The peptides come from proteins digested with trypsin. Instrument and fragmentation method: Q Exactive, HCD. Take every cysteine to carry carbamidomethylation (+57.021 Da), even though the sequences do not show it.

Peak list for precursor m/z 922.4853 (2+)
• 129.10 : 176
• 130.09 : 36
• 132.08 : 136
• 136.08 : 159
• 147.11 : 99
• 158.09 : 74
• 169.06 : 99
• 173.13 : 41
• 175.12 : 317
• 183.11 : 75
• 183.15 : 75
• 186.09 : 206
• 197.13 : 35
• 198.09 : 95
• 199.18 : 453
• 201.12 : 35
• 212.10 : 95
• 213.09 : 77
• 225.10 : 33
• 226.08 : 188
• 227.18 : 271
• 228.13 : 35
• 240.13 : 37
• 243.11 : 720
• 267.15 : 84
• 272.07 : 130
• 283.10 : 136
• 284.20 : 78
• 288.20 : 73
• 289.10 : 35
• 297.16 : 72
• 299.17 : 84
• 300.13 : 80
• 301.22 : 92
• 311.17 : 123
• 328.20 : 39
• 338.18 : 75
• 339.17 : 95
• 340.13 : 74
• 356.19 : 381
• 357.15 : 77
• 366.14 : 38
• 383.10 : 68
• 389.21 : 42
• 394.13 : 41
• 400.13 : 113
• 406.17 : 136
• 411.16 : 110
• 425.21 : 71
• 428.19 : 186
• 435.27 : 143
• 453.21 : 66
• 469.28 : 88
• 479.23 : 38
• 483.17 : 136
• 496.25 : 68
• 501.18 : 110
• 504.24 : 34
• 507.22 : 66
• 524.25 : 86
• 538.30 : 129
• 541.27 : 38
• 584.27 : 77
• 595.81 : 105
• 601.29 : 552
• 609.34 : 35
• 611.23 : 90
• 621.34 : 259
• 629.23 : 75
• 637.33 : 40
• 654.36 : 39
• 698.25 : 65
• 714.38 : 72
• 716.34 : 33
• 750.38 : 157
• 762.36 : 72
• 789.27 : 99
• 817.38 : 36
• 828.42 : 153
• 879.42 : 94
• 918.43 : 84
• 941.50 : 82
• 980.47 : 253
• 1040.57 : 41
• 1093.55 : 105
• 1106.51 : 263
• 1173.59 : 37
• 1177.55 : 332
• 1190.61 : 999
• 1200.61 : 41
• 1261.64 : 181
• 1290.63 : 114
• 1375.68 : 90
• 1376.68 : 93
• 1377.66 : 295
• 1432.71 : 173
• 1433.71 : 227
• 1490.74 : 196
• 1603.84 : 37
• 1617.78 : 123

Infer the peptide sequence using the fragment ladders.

With m/z 922.4853 and charge 2+, the precursor has a neutral mass of 1842.956 Da.

Starting from water plus a proton (19.018), the y series reads from the C-terminus:
y1 175.12: +156.10 = R
y2 288.20: +113.08 = L/I
y3 435.27: +147.07 = F
y(n) 621.34: +186.07 = a gap that may be W, or A + D, or E + G (this step gives no order)
y(n) 750.38: +129.04 = E
y(n) 879.42: +129.04 = E
y(n) 980.47: +101.05 = T
y(n) 1093.55: +113.08 = L/I
y(n) 1190.61: +97.06 = P
y(n) 1261.64: +71.03 = A
y(n) 1375.68: +114.04 = N
y(n) 1432.71: +57.03 = G
y(n) 1617.78: +185.07 = a gap that may be A + N, or G + Q (this step gives no order)
End of the y ladder to MH+: 226.18 = maybe L/I + L/I

b ions read from the N-terminal end; the starting point is a proton (1.007):
b2 227.18: +226.17 = maybe L/I + L/I
b3 284.20: +57.02 = G
b5 469.28: +185.08 = a gap that may be A + N, or G + Q (this step gives no order)
b7 654.36: +185.08 = a gap that may be A + N, or G + Q (this step gives no order)

Between the cleavages of b 284.20 and y 1432.71, by the precursor mass: 128.06 = Q

Result: [226.17]GQGNAPLTEE[186.07]FLR, incomplete where a mass is shown. L is written for L/I.

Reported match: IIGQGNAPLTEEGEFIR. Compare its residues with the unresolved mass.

226.17 Da is II, whose residues add up to 226.168.
186.07 Da is GE, whose residues add up to 186.064.
The whole peptide comes to 1842.948 Da, against 1842.956 measured.

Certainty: 99%
Fragment annotation: 1190.61: y10+; 243.11: internal GQG; 199.18: a2+; 356.19: internal IGQG; 175.12: y1+; 227.18: b2+; 621.34: y5+; 980.47: y8+; 1433.71: y13+ isotope; 1261.64: y11+; 1432.71: y13+; 750.38: y6+; 435.27: y3+; 1617.78: y15+; 1093.55: y9+; 595.81: y10++; 879.42: y7+; 1376.68: y12+ isotope; 1375.68: y12+; 469.28: b5+; 299.17: internal IGQ; 300.13: internal QGN; 284.20: b3+; 357.15: internal GQGN; 158.09: y1-NH3+; 288.20: y2+; 637.33: b7-NH3+; 654.36: b7+